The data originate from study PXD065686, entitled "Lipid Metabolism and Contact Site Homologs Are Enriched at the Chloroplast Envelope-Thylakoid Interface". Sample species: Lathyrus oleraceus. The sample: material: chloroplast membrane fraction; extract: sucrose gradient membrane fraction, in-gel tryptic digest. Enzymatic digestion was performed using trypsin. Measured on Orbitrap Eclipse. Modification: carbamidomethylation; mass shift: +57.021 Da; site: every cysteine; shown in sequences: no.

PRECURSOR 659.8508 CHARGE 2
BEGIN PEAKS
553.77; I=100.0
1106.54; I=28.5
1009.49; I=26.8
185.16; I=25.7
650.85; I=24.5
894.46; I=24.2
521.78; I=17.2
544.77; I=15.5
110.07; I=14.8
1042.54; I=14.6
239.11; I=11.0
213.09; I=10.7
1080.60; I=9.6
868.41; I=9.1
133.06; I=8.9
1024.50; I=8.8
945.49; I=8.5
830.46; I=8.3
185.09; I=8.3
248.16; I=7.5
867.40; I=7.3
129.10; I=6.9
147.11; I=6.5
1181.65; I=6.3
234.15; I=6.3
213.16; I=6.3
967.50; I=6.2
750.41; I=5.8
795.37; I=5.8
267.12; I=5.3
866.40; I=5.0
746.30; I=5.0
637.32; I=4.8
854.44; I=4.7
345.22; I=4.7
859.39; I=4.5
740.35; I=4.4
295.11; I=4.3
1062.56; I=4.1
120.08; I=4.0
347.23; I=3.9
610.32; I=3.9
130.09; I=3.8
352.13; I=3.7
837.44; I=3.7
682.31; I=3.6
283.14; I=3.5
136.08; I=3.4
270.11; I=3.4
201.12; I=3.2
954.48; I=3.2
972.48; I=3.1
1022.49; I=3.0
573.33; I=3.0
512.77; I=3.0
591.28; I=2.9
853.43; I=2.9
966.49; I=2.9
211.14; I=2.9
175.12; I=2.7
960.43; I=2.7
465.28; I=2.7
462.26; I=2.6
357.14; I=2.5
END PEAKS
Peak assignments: y1-H2O 129.10 | y1-NH3 130.09 | y1 147.11 | internal PD-CO 185.09 | a2 185.16 | internal SL 201.12 | internal LP 211.14 | internal PD 213.09 | b2 213.16 | y2 248.16 | internal PDG 270.11 | internal PDGS 357.14 | y10-CH4SO²⁺ 521.78 | y10-H2O²⁺ 544.77 | y10²⁺ 553.77 | y11²⁺ 610.32 | y5 637.32 | y6 750.41 | y8-CH4SO 830.46 | y7 837.44 | y8 894.46 | y9-CH4SO 945.49 | y9 1009.49 | y10-CH4SO 1042.54 | y10 1106.54
Top candidate: VLPDGSLM[+15.9949]EITK, probability 0.99
Calculated mass: 1317.6850 Da
Explained intensity: 62%
Bonds covered: 9 of 11
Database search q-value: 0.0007
From protein: Enoyl-[acyl-carrier-protein] reductase [NADH], chloroplastic (KIW84_074015, A0A9D4VSL7)
Residues: 148-159
Protein's organism: Pisum sativum
Order taken from the database: M8-I10
Probable co-eluting peptide: M[+15.9949]FGVAGDYDGIR (2+, m/z 658.80): y1 175.12 | b2 295.11 | y3 345.22 | b3 352.13 | y8 866.40 | y10 1022.49